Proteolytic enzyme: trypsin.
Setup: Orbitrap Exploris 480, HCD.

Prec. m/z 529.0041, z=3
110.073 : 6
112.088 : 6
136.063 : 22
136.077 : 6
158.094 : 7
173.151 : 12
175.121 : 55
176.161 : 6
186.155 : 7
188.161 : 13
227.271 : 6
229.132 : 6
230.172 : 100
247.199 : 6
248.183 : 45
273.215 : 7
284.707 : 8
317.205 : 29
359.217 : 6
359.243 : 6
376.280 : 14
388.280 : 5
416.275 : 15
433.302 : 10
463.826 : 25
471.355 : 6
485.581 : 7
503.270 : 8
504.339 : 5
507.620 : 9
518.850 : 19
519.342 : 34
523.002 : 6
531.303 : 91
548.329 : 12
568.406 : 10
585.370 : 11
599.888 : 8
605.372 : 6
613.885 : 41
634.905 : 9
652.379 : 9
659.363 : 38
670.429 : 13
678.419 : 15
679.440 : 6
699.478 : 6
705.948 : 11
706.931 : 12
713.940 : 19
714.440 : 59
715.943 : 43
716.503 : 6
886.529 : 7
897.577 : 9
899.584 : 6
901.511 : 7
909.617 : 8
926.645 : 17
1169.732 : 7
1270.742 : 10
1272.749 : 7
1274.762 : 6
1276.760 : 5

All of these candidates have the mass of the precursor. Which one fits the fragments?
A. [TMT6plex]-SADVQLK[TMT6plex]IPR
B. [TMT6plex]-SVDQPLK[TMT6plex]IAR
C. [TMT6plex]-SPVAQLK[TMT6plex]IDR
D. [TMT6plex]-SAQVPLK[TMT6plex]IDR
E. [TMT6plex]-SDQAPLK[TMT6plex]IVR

Best fit: B

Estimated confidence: 99%
Matched peaks: y(1) (175.121), y(3) (359.243), y(4) (716.503), y(6) (926.645), y(6)++ (463.826), y(8) (1169.732), y(8)++ (585.370), y(9)++ (634.905), b(1) (317.205), b(2) (416.275), b(3) (531.303), b(4) (659.363), b(7)++ (613.885), b(8)++ (670.429), b(9)++ (705.948), y(1)-NH3 (158.094), y(2)-NH3 (229.132), y(4)-NH3 (699.478), y(6)-NH3 (909.617), y(7)-NH3++ (519.342), b(7)-NH3++ (605.372), a(2) (388.280), precursor-H2O+++ (523.002), internal LK[TMT6plex] (471.355), internal PLK[TMT6plex] (568.406), immonium R-NH3 (112.088), whole tag (230.172)